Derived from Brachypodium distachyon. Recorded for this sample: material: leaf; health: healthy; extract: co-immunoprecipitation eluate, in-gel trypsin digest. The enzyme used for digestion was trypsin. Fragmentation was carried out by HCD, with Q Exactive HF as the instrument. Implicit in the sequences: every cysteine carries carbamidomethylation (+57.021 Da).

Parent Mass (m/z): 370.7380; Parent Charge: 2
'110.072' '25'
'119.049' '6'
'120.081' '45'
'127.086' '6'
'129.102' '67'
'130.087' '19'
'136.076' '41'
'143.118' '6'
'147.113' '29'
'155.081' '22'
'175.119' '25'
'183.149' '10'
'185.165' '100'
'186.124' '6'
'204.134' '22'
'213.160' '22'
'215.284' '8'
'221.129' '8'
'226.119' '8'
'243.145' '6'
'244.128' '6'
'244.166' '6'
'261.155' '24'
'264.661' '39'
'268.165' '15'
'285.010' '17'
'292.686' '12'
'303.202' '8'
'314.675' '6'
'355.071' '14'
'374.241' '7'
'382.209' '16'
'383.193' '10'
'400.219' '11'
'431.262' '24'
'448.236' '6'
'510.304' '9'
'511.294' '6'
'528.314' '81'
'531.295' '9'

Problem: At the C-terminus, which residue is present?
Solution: K, that is, lysine.

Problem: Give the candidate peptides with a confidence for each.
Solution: VLPGLNK
Chance of being right: 99%

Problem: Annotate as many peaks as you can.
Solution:
| m/z | ion |
|---|---|
| 147.113 | y1 |
| 261.155 | y2 |
| 374.241 | y3 |
| 431.262 | y4 |
| 528.314 | y5 |
| 264.661 | y5(2+) |
| 213.160 | b2 |
| 129.102 | y1-H2O |
| 130.087 | y1-NH3 |
| 243.145 | y2-H2O |
| 244.128 | y2-NH3 |
| 185.165 | a2 |
| 127.086 | int(PG-CO) |
| 155.081 | int(PG) |
| 268.165 | int(LPG) |
| 382.209 | int(PGLN) |